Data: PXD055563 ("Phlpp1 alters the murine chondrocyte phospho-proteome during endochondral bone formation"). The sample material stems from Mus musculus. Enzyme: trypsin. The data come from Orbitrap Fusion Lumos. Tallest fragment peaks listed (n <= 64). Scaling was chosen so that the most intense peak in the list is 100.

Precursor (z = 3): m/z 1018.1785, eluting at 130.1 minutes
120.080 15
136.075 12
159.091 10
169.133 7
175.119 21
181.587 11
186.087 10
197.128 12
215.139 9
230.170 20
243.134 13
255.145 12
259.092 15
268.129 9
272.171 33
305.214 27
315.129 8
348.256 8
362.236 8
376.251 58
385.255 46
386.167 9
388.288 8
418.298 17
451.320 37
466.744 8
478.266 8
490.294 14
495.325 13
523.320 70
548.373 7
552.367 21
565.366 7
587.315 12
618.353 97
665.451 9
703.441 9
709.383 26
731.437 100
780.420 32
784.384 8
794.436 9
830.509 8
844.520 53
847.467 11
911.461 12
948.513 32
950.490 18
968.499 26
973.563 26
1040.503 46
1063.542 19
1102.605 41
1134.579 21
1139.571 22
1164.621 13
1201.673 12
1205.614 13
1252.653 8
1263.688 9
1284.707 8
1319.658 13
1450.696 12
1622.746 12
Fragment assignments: 175.119 y1, 272.171 y2, 385.255 y3, 587.315 y5, 847.467 y7, 948.513 y8, 1063.542 y9, 1134.579 y10, 1205.614 y11, 1319.658 y12, 1450.696 y13, 1622.746 y15, 362.236 b1, 490.294 b2, 618.353 b3, 731.437 b4, 844.520 b5, 973.563 b6, 1102.605 b7, 1201.673 b8, 255.145 y2-NH3, 1284.707 b9-H2O, 703.441 a4, 186.087 internal QG, 215.139 internal LE-CO, 243.134 internal LE, 259.092 internal EE, 120.080 imm(F), 305.214 tag ion
Top candidate: (tmtpro)-GQQLLEEVTQGDMNAADTFLSDLPR
Confidence: near certain
Close rivals: none in contention
Mods: a TMTpro tag on the N-terminus | Elemental formula: C124[13C]7H211N33[15N]2O46S | Theoretical neutral mass: 3051.5144 Da | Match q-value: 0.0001 | Source protein: pre-rRNA 2'-O-ribose RNA methyltransferase FTSJ3 (Ftsj3, Q9DBE9)